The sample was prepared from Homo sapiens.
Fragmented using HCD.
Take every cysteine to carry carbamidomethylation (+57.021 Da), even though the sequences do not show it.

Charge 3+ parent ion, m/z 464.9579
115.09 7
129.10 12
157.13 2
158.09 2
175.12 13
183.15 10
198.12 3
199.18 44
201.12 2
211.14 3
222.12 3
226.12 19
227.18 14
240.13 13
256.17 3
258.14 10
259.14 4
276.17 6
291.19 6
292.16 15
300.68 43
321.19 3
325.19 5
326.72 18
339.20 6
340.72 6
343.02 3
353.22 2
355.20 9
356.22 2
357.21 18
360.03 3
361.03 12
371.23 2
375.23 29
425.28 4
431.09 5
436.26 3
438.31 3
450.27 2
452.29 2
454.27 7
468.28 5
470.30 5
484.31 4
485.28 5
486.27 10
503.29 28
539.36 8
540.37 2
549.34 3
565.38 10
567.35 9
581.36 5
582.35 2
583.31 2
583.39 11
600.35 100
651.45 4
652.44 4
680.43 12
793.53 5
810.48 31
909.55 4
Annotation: {"y1 +R": 175.12, "y2 +T": 276.17, "y3 +V": 375.23, "y4 +Q": 503.29, "y5 +P": 600.35, "y5(2+)": 300.68, "y7 +PI": 810.48, "y8 +V": 909.55, "b5": 583.39, "b7 +PI": 793.53, "y1-NH3": 158.09, "y2-NH3": 259.14, "y4-H2O": 485.28, "y4-NH3": 486.27, "y5-NH3(2+)": 292.16, "y10-NH3(2+)": 581.36, "b5-H2O": 565.38, "PI-CO internal": 183.15, "PQ-CO internal": 198.12, "LI-CO internal": 199.18, "VT internal": 201.12, "PI internal": 211.14, "PQ internal": 226.12, "LI internal": 227.18, "PQV internal": 325.19, "IPQ internal": 339.20, "PIPQ internal": 436.26}
What it could be: {"TLIRVPIPQVTR": "strong"}
Mods: none | Elemental formula: C63H113N19O16 | Monoisotopic mass: 1391.8613 Da | Species: Homo sapiens | Precursor neutral mass: 1391.852 Da | Order taken from the database: T1-R4, P6-I7